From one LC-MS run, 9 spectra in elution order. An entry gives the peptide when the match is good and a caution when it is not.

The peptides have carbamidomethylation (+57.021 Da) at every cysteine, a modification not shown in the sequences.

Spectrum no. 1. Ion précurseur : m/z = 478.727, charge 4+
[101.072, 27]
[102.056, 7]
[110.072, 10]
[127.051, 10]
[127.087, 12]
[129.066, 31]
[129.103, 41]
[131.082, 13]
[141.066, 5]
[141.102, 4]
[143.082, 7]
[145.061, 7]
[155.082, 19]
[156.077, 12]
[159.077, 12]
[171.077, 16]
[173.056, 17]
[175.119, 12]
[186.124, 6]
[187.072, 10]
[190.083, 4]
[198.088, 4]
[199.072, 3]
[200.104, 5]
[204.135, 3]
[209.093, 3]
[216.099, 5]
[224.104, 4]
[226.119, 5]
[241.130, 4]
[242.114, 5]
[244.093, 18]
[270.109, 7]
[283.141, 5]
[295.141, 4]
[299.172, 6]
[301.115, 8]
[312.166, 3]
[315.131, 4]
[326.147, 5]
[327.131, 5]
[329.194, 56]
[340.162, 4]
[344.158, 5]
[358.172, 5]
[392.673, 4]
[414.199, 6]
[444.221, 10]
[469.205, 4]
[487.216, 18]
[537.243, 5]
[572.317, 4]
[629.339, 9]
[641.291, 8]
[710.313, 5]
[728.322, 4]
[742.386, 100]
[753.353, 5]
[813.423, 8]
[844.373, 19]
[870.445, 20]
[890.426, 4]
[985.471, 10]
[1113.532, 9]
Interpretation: GDKGEPGSAGADGAP[+15.9949]GKDGPR
How sure: 90%
Other contenders: -
Mods: oxidation on P15
Molecular formula: C76H122N26O32
Monoisotopic mass: 1910.8718 Da
Organism: Equus caballus
Fragment assignments: 175.119 = y1, 329.194 = y3, 444.221 = y4, 572.317 = y5, 629.339 = y6, 742.386 = y7, 813.423 = y8, 870.445 = y9, 985.471 = y10, 1113.532 = y12, 173.056 = b2, 358.172 = b4, 487.216 = b5, 641.291 = b7, 728.322 = b8, 312.166 = y3-17, 283.141 = b3-18, 340.162 = b4-18, 171.077 = b4-17^2+, 469.205 = b5-18, 710.313 = b8-18, 145.061 = a2, 101.072 = AG-28 internal, 127.087 = PG-28 internal, 129.066 = AG internal, 131.082 = SA-28 internal, 141.066 = SA-18 internal, 155.082 = PG internal, 159.077 = SA internal, 186.124 = KG internal, 187.072 = GE internal, 198.088 = GSA-18 internal, 200.104 = AGA internal, 216.099 = GSA internal, 224.104 = PGS-18 internal, 242.114 = PGS internal, 244.093 = GAD internal, 270.109 = DGP internal, 299.172 = P[+15.9949]GK internal, 301.115 = GADG internal, 315.131 = AGAD internal, 414.199 = P[+15.9949]GKD internal, 102.056 = E immonium

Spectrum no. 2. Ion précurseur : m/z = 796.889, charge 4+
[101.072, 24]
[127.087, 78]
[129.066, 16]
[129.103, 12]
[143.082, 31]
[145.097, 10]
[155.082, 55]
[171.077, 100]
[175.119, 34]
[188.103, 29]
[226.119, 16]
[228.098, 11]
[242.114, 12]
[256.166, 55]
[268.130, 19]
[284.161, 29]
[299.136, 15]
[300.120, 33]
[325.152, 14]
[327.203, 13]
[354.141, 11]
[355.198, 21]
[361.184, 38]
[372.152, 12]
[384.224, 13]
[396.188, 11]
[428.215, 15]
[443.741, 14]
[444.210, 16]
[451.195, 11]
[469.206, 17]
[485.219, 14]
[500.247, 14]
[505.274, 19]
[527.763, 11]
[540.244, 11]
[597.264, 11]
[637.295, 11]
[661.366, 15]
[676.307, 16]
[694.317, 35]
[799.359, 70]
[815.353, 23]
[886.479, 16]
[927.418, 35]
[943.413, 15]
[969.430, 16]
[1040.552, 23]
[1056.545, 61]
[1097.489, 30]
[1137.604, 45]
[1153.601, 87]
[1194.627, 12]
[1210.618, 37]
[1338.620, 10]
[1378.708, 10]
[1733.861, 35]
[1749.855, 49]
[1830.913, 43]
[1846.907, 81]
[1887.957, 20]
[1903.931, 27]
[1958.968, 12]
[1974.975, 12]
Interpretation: no peptide assigned

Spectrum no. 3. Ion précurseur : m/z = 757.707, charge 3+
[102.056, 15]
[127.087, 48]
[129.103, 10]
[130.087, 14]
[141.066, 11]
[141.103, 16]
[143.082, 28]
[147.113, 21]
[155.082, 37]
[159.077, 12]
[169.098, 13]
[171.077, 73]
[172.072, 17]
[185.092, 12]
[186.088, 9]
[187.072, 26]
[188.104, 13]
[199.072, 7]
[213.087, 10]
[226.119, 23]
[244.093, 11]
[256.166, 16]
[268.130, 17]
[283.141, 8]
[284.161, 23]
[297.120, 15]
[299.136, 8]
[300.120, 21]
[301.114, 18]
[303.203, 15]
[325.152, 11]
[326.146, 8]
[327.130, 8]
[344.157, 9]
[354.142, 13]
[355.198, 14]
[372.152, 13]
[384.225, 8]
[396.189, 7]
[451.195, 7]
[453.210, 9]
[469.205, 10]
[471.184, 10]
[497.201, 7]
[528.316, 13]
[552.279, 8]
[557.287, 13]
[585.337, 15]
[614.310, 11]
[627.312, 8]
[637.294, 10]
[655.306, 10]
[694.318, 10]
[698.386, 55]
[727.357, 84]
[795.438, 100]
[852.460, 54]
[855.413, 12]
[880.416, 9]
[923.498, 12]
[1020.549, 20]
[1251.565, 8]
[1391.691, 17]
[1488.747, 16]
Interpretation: GEGGAP[+15.9949]GIAGPP[+15.9949]GGSGPAGPP[+15.9949]GPQGVK
How sure: 75%
Other contenders: -
Fragment assignments: 147.113 = y1, 303.203 = y3, 528.316 = y5, 585.337 = y6, 698.386 = y7, 795.438 = y8, 852.460 = y9, 923.498 = y10, 1020.549 = y11, 1391.691 = y16, 1488.747 = y17, 187.072 = b2, 244.093 = b3, 301.114 = b4, 372.152 = b5, 655.306 = b8, 880.416 = b11, 1251.565 = b16, 129.103 = y1-18, 130.087 = y1-17, 354.142 = b5-18, 637.294 = b8-18, 159.077 = a2, 344.157 = a5, 627.312 = a8, 127.087 = GP-28 internal, 141.103 = PA-28 internal, 143.082 = P[+15.9949]G-28 internal, 155.082 = GP internal, 169.098 = PA internal, 171.077 = P[+15.9949]G internal, 185.092 = AP[+15.9949] internal, 186.088 = QG internal, 226.119 = PQ internal, 268.130 = GPP[+15.9949] internal, 283.141 = GPQ internal, 284.161 = P[+15.9949]GI internal, 299.136 = GGAP[+15.9949] internal, 325.152 = GPP[+15.9949]G internal, 355.198 = AP[+15.9949]GI internal, 396.189 = P[+15.9949]GPQ internal, 453.210 = P[+15.9949]GPQG internal, 469.205 = PP[+15.9949]GGSG internal, 552.279 = P[+15.9949]GPQGV internal, 102.056 = E immonium

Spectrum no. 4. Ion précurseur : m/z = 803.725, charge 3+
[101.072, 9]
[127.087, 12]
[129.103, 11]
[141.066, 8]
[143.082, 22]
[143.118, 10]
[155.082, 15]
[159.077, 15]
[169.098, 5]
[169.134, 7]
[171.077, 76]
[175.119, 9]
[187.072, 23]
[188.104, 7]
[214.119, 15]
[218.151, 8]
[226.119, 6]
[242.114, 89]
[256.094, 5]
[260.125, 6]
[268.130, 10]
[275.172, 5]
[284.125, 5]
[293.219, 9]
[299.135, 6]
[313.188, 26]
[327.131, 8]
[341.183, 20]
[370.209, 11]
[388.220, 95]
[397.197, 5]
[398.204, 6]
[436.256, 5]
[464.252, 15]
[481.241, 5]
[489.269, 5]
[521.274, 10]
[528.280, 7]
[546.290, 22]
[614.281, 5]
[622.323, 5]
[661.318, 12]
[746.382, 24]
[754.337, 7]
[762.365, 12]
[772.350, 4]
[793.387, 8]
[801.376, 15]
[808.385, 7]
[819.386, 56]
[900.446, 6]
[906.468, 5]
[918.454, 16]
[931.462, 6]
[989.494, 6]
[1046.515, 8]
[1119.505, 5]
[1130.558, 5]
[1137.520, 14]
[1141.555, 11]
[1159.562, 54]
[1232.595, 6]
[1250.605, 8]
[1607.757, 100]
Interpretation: GETGPP[+15.9949]GPVGSQGLP[+15.9949]GAVGTDGTP[+15.9949]GAK
How sure: 65%
Other contenders: -
Fragment assignments: 218.151 = y2, 275.172 = y3, 388.220 = y4, 489.269 = y5, 546.290 = y6, 661.318 = y7, 762.365 = y8, 819.386 = y9, 918.454 = y10, 989.494 = y11, 1046.515 = y12, 1159.562 = y13, 187.072 = b2, 808.385 = b9, 1137.520 = b13, 1250.605 = b14, 129.103 = y1-18, 370.209 = y4-18, 528.280 = y6-18, 900.446 = y10-18, 1141.555 = y13-18, 327.131 = b4-18, 1119.505 = b13-18, 1232.595 = b14-18, 159.077 = a2, 260.125 = a3, 127.087 = GP-28 internal, 143.082 = P[+15.9949]G-28 internal, 155.082 = GP internal, 171.077 = P[+15.9949]G internal, 242.114 = P[+15.9949]GA internal, 268.130 = GPP[+15.9949] internal, 341.183 = PVGS internal, 398.204 = P[+15.9949]GAVG internal, 464.252 = PP[+15.9949]GPV internal, 521.274 = PP[+15.9949]GPVG internal, 101.072 = Q immonium

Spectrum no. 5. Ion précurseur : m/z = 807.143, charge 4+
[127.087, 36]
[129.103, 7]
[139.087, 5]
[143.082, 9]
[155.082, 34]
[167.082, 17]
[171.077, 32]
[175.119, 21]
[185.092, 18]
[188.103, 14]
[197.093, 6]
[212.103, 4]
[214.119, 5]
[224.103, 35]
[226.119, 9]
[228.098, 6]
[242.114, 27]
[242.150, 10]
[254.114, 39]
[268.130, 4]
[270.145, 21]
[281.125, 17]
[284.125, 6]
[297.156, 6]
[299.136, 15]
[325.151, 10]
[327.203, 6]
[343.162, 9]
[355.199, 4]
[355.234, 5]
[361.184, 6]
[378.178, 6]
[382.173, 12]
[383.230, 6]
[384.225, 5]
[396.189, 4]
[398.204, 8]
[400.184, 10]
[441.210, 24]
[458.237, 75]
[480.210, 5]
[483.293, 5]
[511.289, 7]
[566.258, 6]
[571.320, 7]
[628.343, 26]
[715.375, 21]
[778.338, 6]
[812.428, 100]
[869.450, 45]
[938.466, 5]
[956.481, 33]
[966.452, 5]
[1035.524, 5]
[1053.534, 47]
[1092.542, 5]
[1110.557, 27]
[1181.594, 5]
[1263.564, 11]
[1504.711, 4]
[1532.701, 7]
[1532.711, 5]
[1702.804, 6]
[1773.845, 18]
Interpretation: GPSGPP[+15.9949]GPDGNKGEP[+15.9949]GVLGAP[+15.9949]GTAGPSGPSGLPGER
How sure: 70%
Other contenders: -
Fragment assignments: 175.119 = y1, 361.184 = y3, 458.237 = y4, 571.320 = y5, 628.343 = y6, 715.375 = y7, 812.428 = y8, 869.450 = y9, 956.481 = y10, 1053.534 = y11, 1110.557 = y12, 1181.594 = y13, 155.082 = b2, 242.114 = b3, 299.136 = b4, 396.189 = b5, 566.258 = b7, 778.338 = b9, 1263.564 = b14, 1532.701 = b17, 1702.804 = b19, 1773.845 = b20, 441.210 = y4-17, 398.204 = y8-17^2+, 938.466 = y10-18, 1035.524 = y11-18, 1092.542 = y12-18, 224.103 = b3-18, 281.125 = b4-18, 378.178 = b5-18, 127.087 = a2, 214.119 = a3, 1504.711 = a17, 143.082 = P[+15.9949]G-28 internal, 167.082 = PS-18 internal, 171.077 = P[+15.9949]G internal, 185.092 = PS internal, 226.119 = AGP internal, 242.150 = LGA internal, 268.130 = GPP[+15.9949] internal, 270.145 = P[+15.9949]GV internal, 284.125 = PGE internal, 325.151 = GPP[+15.9949]G internal, 327.203 = GVLG internal, 343.162 = AP[+15.9949]GT internal, 355.199 = LGAP[+15.9949] internal, 383.230 = P[+15.9949]GVL internal, 400.184 = P[+15.9949]GTAG internal, 480.210 = PP[+15.9949]GPD internal, 511.289 = P[+15.9949]GVLGA internal

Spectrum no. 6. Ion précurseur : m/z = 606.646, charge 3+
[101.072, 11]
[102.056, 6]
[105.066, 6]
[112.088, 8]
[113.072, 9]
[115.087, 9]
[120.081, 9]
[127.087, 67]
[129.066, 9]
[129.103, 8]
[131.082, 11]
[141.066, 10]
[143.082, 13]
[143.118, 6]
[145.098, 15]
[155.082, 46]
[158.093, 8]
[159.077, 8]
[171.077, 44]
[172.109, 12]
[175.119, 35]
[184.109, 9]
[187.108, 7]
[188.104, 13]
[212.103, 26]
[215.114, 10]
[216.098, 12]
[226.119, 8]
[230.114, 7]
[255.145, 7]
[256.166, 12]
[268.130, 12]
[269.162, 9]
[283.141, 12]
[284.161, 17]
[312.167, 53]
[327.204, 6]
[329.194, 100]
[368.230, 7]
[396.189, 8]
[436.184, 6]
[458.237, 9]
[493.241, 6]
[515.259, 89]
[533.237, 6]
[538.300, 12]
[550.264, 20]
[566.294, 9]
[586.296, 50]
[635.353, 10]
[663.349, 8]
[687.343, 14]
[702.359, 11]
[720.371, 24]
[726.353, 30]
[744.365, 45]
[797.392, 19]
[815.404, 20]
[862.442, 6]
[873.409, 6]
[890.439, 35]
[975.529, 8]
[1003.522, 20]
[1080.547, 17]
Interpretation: GPP[+15.9949]GPQGLP[+15.9949]GLAGTAGEPGR
How sure: 65%
Other contenders: -
Fragment assignments: 175.119 = y1, 329.194 = y3, 458.237 = y4, 515.259 = y5, 586.296 = y6, 687.343 = y7, 744.365 = y8, 815.404 = y9, 155.082 = b2, 268.130 = b3, 550.264 = b6, 720.371 = b8, 890.439 = b10, 1003.522 = b11, 158.093 = y1-17, 215.114 = y2-17, 312.167 = y3-17, 726.353 = y8-18, 797.392 = y9-18, 1080.547 = y12-18, 533.237 = b6-17, 702.359 = b8-18, 873.409 = b10-17, 127.087 = a2, 862.442 = a10, 975.529 = a11, 129.066 = AG internal, 131.082 = GT-28 internal, 141.066 = GT-18 internal, 143.082 = P[+15.9949]G-28 internal, 159.077 = GT internal, 171.077 = P[+15.9949]G internal, 212.103 = AGT-18 internal, 226.119 = PQ internal, 230.114 = AGT internal, 283.141 = GPQ internal, 284.161 = GLP[+15.9949] internal, 396.189 = P[+15.9949]GPQ internal, 493.241 = PP[+15.9949]GPQ internal, 566.294 = P[+15.9949]GPQGL internal, 101.072 = Q immonium, 102.056 = E immonium, 112.088 = R-17 immonium

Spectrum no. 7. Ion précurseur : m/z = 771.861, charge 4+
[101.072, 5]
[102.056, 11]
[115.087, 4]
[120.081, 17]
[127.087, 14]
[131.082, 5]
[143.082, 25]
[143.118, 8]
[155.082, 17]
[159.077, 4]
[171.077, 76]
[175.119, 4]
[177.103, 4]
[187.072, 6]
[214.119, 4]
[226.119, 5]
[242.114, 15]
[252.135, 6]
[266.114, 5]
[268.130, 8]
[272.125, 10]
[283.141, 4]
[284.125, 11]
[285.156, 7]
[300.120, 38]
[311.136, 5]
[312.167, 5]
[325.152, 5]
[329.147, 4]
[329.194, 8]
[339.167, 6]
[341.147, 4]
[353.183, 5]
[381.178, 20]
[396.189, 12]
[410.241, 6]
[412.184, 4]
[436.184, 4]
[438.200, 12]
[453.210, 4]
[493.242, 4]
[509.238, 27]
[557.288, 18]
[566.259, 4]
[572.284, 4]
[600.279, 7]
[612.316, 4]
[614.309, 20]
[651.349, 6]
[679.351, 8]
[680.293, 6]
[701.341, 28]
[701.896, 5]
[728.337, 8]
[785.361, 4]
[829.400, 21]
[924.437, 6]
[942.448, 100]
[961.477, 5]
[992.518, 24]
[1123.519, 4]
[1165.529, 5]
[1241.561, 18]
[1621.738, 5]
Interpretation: GLP[+15.9949]GPP[+15.9949]GAP[+15.9949]GPQGFQGPPGEP[+15.9949]GEP[+15.9949]GASGPMGPR
How sure: 35%
Other contenders: -
Fragment assignments: 175.119 = y1, 329.194 = y3, 557.288 = y5, 614.309 = y6, 701.341 = y7, 829.400 = y9, 942.448 = y10, 1241.561 = y13, 1621.738 = y17, 312.167 = y3-17, 924.437 = y10-18, 143.118 = a2, 242.114 = P[+15.9949]GA internal, 252.135 = GPP internal, 266.114 = PGE-18 internal, 268.130 = P[+15.9949]GP internal, 283.141 = GPQ internal, 284.125 = PGE internal, 300.120 = GEP[+15.9949] internal, 325.152 = GPP[+15.9949]G internal, 329.147 = P[+15.9949]GAS internal, 339.167 = PP[+15.9949]GA internal, 381.178 = P[+15.9949]GPP[+15.9949] internal, 396.189 = P[+15.9949]GPQ internal, 412.184 = P[+15.9949]GAP[+15.9949]G internal, 438.200 = P[+15.9949]GPP[+15.9949]G internal, 453.210 = P[+15.9949]GPQG internal, 509.238 = P[+15.9949]GPP[+15.9949]GA internal, 600.279 = P[+15.9949]GPQGF internal, 101.072 = Q immonium, 102.056 = E immonium, 120.081 = F immonium

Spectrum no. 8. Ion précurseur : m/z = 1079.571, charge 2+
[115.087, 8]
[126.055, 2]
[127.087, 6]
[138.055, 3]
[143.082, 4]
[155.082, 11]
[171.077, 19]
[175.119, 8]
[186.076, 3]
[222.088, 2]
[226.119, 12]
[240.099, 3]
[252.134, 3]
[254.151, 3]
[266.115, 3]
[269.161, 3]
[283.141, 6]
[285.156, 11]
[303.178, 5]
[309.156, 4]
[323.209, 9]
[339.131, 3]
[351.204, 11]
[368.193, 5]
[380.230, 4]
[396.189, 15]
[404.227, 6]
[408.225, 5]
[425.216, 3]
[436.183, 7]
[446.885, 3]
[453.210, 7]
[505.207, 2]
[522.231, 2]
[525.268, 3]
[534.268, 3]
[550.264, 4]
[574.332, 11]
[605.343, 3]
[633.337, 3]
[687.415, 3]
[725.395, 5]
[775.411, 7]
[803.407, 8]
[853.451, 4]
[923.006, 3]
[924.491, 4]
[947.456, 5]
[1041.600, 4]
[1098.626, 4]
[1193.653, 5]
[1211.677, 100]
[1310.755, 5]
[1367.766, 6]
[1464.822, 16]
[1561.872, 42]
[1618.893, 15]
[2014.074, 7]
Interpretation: GSP[+15.9949]GPQGPPGVP[+15.9949]GPSGLIGITGAR
How sure: 70%
Other contenders: -
Fragment assignments: 175.119 = y1, 303.178 = y3, 404.227 = y4, 574.332 = y6, 687.415 = y7, 1041.600 = y11, 1098.626 = y12, 1211.677 = y13, 1310.755 = y14, 1367.766 = y15, 1464.822 = y16, 1561.872 = y17, 1618.893 = y18, 2014.074 = y22, 947.456 = b11, 240.099 = b3-18, 522.231 = b6-18, 127.087 = GP-28 internal, 143.082 = P[+15.9949]G-28 internal, 155.082 = GP internal, 171.077 = P[+15.9949]G internal, 226.119 = PQ internal, 252.134 = GPP internal, 254.151 = PGV internal, 283.141 = GPQ internal, 309.156 = GPPG internal, 351.204 = PPGV internal, 396.189 = P[+15.9949]GPQ internal, 453.210 = P[+15.9949]GPQG internal, 525.268 = P[+15.9949]GPSGL internal, 534.268 = PQGPPG internal, 550.264 = P[+15.9949]GPQGP internal

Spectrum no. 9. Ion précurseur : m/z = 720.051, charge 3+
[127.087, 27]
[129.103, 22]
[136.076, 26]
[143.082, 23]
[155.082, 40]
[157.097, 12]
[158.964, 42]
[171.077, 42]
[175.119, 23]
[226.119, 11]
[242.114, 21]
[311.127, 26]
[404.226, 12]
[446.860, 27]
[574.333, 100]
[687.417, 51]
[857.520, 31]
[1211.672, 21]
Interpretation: GSPGPQGPP[+15.9949]GVP[+15.9949]GPSGLIGITGAR
How sure: 20%
Other contenders: GSP[+15.9949]GPQGPPGVP[+15.9949]GPSGLIGITGAR, 10%
The site of the modification is ambiguous.
Fragment assignments for the first candidate: 175.119 = y1, 404.226 = y4, 574.333 = y6, 687.417 = y7, 857.520 = y9, 1211.672 = y13, 242.114 = b3, 127.087 = PG-28 internal, 129.103 = GV-28 internal, 143.082 = P[+15.9949]G-28 internal, 155.082 = PG internal, 157.097 = GV internal, 171.077 = P[+15.9949]G internal, 226.119 = PQ internal

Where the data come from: Sample from Equus caballus. Sample conditions: material: superficial digital flexor tendon interfascicular matrix; time: 1-2 years. Proteolysis was carried out with trypsin. MS used: Q Exactive.